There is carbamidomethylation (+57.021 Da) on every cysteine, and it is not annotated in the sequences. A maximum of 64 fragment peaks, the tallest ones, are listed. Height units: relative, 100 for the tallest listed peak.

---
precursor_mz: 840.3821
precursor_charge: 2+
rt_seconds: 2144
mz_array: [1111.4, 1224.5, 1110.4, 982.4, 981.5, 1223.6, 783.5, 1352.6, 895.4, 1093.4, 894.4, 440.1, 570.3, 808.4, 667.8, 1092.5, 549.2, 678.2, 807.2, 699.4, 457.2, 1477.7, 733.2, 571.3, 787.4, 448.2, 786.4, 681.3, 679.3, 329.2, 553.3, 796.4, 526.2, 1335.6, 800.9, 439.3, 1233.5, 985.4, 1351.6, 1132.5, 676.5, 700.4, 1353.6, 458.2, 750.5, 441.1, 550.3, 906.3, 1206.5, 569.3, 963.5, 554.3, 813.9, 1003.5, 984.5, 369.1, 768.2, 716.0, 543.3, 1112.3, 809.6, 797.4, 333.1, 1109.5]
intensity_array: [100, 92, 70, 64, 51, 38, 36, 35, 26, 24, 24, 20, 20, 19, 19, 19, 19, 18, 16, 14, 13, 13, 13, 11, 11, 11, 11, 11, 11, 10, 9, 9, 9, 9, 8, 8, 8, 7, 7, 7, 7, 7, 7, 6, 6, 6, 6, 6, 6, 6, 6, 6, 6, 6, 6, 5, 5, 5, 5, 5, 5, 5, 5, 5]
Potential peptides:
1) SGALQIESSEETDQ(+0.98)GK (highly likely, 95%)
PTMs: deamidation on Q14
Formula: C67H110N18O32
Precursor mass error: -2.2 ppm
Intensity explained: 44%
Bond coverage: 10 of 15
Order taken from the database: S1-L4, Q14-K16
Ion assignments: {"b(4)": 329.2, "y(3)": 333.1, "b(5)-H2O": 439.3, "b(5)-NH3": 440.1, "b(5)-NH3 13C": 441.1, "y(4)": 448.2, "b(5)": 457.2, "y(5)": 549.2, "y(5) 13C": 550.3, "b(6)-NH3": 553.3, "b(6)": 570.3, "y(12)^2+": 676.5, "y(6)": 678.2, "b(7)-H2O": 681.3, "b(7)": 699.4, "b(7) 13C": 700.4, "b(8)": 786.4, "y(7)": 807.2, "y(8)": 894.4, "y(9)-H2O": 963.5, "y(9)": 981.5, "b(10)-H2O": 984.5, "b(10)-NH3": 985.4, "y(10)-H2O": 1092.5, "y(10)-NH3": 1093.4, "y(10)": 1110.4, "y(11)-NH3": 1206.5, "y(11)": 1223.6, "y(12)": 1351.6}

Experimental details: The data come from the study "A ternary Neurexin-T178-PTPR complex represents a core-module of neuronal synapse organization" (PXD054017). Organisms in this study: Mus musculus and Rattus norvegicus. Conditions of this sample: material: brain membrane fraction; treatment: affinity purification with anti-PTPRS; method: Orbitrap Elite, CID top10. Enzyme used for proteolysis: trypsin. How were the ions fragmented? By CID. Fragment m/z values are accurate only to about 0.5.